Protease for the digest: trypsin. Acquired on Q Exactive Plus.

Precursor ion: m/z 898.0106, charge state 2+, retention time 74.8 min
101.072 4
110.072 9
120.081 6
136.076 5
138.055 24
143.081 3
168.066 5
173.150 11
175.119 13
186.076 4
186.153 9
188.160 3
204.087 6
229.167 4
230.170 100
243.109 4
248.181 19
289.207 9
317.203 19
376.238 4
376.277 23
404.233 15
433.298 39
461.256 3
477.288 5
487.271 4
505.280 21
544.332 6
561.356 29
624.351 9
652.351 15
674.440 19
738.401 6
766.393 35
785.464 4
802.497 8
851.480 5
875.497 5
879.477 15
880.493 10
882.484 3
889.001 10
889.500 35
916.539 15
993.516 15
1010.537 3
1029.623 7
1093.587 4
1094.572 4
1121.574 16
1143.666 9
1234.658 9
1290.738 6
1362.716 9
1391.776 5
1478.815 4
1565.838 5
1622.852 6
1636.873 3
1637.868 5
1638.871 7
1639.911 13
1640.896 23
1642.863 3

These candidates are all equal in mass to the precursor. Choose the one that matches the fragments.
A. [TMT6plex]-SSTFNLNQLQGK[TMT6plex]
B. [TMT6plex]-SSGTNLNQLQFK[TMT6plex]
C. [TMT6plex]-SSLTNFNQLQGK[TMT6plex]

Answer: A
The number of matched b and y ions is 21 for A, 6 for B and 15 for C.

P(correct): 99%
Identified fragments: imm(Q) 101.072 | imm(F) 120.081 | whole tag 230.170 | internal NQ 243.109 | a1 289.207 | b1 317.203 | a2 376.238 | y1 376.277 | b2 404.233 | y2 433.298 | a3 477.288 | b3-H2O 487.271 | b3 505.280 | y3-NH3 544.332 | y3 561.356 | a4 624.351 | b4 652.351 | y4 674.440 | a5 738.401 | b5 766.393 | y5-NH3 785.464 | y5 802.497 | a6 851.480 | b6 879.477 | precursor-H2O^2 889.001 | precursor-NH3^2 889.500 | y6 916.539 | b7 993.516 | y7 1029.623 | a8 1093.587 | b8 1121.574 | y8 1143.666 | b9 1234.658 | y9 1290.738 | b10 1362.716 | y10 1391.776 | y11 1478.815